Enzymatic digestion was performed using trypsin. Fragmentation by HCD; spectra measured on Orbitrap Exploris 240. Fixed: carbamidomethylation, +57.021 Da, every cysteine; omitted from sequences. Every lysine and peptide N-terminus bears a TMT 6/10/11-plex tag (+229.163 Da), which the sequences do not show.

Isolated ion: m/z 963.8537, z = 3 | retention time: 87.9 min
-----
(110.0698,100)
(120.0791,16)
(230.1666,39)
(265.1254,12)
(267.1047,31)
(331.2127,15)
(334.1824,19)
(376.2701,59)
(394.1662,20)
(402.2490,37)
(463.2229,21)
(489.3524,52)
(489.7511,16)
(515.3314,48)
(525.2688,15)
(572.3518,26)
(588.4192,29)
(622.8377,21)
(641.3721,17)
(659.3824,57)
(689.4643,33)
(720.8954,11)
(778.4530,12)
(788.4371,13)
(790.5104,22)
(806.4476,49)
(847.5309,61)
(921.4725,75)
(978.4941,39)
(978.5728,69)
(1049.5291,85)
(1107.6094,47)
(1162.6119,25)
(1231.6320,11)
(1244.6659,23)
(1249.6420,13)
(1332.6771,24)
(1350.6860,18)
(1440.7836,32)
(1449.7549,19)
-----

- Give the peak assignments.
  376.27: y1, 489.35: y2, 588.42: y3, 689.46: y4, 790.51: y5, 847.53: y6, 978.57: y7, 1107.61: y8, 1244.67: y9, 622.84: y9²⁺, 1440.78: y11, 720.90: y11²⁺, 331.21: b1, 402.25: b2, 515.33: b3, 572.35: b4, 659.38: b5, 806.45: b6, 921.47: b7, 978.49: b8, 1049.53: b9, 1162.61: b10, 1249.64: b11, 1350.69: b12, 1449.75: b13, 641.37: b5-H2O, 788.44: b6-H2O, 1231.63: b11-H2O, 1332.68: b12-H2O, 778.45: a6, 267.10: int(HE), 334.18: int(PVH), 463.22: int(PVHE), 110.07: imm H, 120.08: imm F, 230.17: whole tag

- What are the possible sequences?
  TAIGSFN(+0.98)GALSTVPVHEMGTTVIK (99%)

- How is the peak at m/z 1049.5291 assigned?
  The m/z 1049.5291 peak is b9, meaning the first 9 residues (TAIGSFNGA), charge 1+.

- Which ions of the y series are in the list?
  y1, y2, y3, y4, y5, y6, y7, y8, y9 and y11.